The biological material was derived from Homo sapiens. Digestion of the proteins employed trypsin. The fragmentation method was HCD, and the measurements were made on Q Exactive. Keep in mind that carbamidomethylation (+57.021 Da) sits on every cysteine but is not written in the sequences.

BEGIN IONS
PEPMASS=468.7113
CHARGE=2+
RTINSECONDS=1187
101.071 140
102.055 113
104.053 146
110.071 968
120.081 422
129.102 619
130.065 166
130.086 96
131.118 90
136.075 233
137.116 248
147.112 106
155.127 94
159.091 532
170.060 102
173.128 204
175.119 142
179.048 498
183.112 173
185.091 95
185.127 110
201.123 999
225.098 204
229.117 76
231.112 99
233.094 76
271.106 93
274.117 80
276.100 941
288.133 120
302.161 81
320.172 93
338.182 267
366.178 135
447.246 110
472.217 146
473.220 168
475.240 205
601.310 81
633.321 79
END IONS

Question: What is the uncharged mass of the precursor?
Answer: 935.408 Da, where the mass equals 2 times (m/z − 1.00728).

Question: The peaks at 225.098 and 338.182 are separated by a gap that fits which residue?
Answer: Delta = 113.084; match: leucine or isoleucine (L/I) (residue mass 113.084).

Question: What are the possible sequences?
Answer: HSIHWPC
Match confidence: 95%
Alternatives: none

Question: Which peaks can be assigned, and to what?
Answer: y1 +C at 179.048, y2 +P at 276.100, b2 +HS at 225.098, b3 +I at 338.182, b4 +H at 475.240, b3-H2O at 320.172, b4-H2O++ at 229.117, a4 at 447.246, internal-SI-CO at 173.128, internal-SI-H2O at 183.112, internal-SI at 201.123, Imm-H at 110.071, Imm-W at 159.091